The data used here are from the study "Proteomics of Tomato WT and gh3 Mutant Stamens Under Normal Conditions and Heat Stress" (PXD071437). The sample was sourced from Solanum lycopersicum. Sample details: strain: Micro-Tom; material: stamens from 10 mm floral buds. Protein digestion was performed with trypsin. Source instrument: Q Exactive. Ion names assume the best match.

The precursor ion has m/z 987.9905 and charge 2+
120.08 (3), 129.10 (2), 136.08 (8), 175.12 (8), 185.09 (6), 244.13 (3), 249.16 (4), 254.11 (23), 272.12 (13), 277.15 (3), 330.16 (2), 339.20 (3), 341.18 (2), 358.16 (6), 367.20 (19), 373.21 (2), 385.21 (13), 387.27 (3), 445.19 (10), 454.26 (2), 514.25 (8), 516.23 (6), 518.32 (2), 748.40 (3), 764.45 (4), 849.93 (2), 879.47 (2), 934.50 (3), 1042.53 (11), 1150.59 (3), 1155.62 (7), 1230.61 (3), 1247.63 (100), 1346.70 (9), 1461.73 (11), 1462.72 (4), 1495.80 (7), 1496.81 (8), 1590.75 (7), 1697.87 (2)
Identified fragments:
* 175.12 = y1 +R
* 387.27 = y3 +VL
* 934.50 = y8
* 1150.59 = y10 +SE
* 1247.63 = y11 +P
* 1346.70 = y12 +V
* 1461.73 = y13 +D
* 185.09 = b2 +(ac)-AA
* 272.12 = b3 +S
* 385.21 = b4 +L
* 514.25 = b5 +E
* 1230.61 = y11-NH3
* 254.11 = b3-H2O
* 367.20 = b4-H2O
* 244.13 = a3
* 358.16 = int LED
* 445.19 = int SLED
Assignment: (ac)-AASLEDVPSESLMSEVLR - 0.99
Elemental formula: C83H139N21O32S; Calculated monoisotopic mass: 1973.9616 Da; Precursor error: +2.5 ppm; Share of listed intensity explained: 71%; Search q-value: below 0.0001; Neutral mass: 1973.966 Da